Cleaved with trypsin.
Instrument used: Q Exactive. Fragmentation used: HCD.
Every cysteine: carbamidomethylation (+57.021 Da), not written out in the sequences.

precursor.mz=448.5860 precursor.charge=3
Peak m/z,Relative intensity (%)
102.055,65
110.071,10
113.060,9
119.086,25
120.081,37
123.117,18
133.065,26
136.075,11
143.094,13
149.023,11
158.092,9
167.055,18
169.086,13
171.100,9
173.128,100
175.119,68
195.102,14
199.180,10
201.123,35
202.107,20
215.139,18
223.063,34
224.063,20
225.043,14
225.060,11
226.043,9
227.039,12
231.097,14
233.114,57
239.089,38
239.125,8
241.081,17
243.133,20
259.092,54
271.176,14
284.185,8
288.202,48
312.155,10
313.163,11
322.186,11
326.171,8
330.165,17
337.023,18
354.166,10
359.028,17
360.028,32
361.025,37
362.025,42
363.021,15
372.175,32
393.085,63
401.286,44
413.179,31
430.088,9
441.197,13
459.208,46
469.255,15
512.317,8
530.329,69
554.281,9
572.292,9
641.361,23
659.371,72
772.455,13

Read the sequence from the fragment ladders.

The precursor ion at m/z 448.5860 carries charge 3+, so its neutral mass is 1342.736 Da.

Series: y; read from: C-terminus; start: water plus a proton (19.018):
y1 175.119: +156.101 = R
y2 288.202: +113.083 = L/I
y3 401.286: +113.084 = L/I
y4 530.329: +129.043 = E
y5 659.371: +129.042 = E
y6 772.455: +113.084 = L/I
From the last y ion up to MH+: 571.29 = residues left unassigned

b series, N-terminal end first, starting from the mass of a proton (1.007):
b2 201.123: +200.116 = a gap (could be L/I + S, or T + V, in either order)
b3 330.165: +129.042 = E
b4 459.208: +129.043 = E
b5 572.292: +113.084 = L/I

Result: [200.116]EELLEELLR, incomplete where a mass is shown. L = Leu or Ile.

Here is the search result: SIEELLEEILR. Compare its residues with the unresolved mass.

Gap 200.116 -> SI (200.116)
Peptide mass: 1342.734 Da (calculated).

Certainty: high
Fragment ions:
- immonium E, 102.06
- y1-NH3, 158.09
- a2, 173.13
- y1, 175.12
- b2, 201.12
- y2-NH3, 271.18
- y2, 288.20
- b3-H2O, 312.16
- b3, 330.17
- int(IEE-H2O), 354.17
- int(IEE), 372.18
- y3, 401.29
- b4-H2O, 441.20
- b4, 459.21
- y4-H2O, 512.32
- y4, 530.33
- b5-H2O, 554.28
- b5, 572.29
- y5-H2O, 641.36
- y5, 659.37
- y6, 772.46